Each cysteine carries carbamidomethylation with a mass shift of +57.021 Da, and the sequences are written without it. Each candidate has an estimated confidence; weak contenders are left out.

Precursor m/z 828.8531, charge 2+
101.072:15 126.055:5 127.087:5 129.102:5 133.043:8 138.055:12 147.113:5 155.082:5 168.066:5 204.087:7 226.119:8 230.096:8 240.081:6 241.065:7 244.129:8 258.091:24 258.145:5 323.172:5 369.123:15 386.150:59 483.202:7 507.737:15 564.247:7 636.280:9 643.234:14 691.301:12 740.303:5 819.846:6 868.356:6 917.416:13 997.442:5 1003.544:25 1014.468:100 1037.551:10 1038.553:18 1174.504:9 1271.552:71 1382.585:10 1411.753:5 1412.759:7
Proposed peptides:
1. CPQPCPPQQCQQ[Deamidated]K	about even
2. CPQPCPPQQCQ[Deamidated]QK	about even
These differ only in where the modification sits.
Observed mass: 1655.692 Da
Peak labels (first sequence): 147.113 = y1; 564.247 = y4; 917.416 = y7; 1014.468 = y8; 507.737 = y8^2+; 1174.504 = y9; 1271.552 = y10; 636.280 = y10^2+; 258.091 = b2; 386.150 = b3; 483.202 = b4; 643.234 = b5; 129.102 = y1-18; 258.145 = y2-18; 997.442 = y8-17; 1382.585 = y11-17; 240.081 = b2-18; 369.123 = b3-17; 133.043 = a1; 230.096 = a2; 819.846 = parent-18^2+; 226.119 = int PQ; 323.172 = int PQP; 101.072 = immonium Q

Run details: The sample was obtained from Homo sapiens. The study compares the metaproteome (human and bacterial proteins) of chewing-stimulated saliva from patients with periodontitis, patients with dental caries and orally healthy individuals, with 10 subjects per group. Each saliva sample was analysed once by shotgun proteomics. Conditions of this sample: material: stimulated saliva; extract: LysC and trypsin digest; method: nano-LC C18 reversed phase, Q Exactive HF, top12 DDA HCD. The peptides come from proteins digested with trypsin. Frag. method: HCD.